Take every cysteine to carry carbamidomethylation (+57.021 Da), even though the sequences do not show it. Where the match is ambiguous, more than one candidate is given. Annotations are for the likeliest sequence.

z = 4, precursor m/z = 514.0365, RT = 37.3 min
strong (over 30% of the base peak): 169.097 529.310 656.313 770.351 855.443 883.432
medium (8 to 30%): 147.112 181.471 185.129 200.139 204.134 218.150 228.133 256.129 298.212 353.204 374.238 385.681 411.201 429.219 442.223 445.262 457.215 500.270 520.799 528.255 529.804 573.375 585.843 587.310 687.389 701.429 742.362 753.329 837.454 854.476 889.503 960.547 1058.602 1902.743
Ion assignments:
* 147.112 = y1
* 169.097 = int. PA
* 200.139 = int. AK
* 204.134 = y2
* 228.133 = int. NI
* 256.129 = int. PAS
* 353.204 = y12^3
* 374.238 = y4
* 385.681 = b8^2
* 429.219 = a5
* 442.223 = b9^2
* 445.262 = y10^2
* 457.215 = b5
* 520.799 = y12-NH3^2
* 528.255 = b6
* 529.310 = y12^2
* 573.375 = y6
* 585.843 = y13^2
* 656.313 = b7
* 701.429 = y8
* 742.362 = a8
* 753.329 = b8-NH3
* 770.351 = b8
* 854.476 = y19-NH3^2
* 855.443 = a9
* 883.432 = b9
* 889.503 = y10
* 960.547 = y11
Top candidate: DGRGAAQNIIPASTGAAKAVGK 0.99
Molecular formula: C86H149N29O29
Calculated monoisotopic mass: 2052.1076 Da
Bonds covered: 13 of 21
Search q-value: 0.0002

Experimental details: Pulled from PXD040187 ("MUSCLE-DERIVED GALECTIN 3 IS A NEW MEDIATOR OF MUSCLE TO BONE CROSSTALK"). Origin (species): Mus musculus. Digestion enzyme: trypsin. The data come from Q Exactive.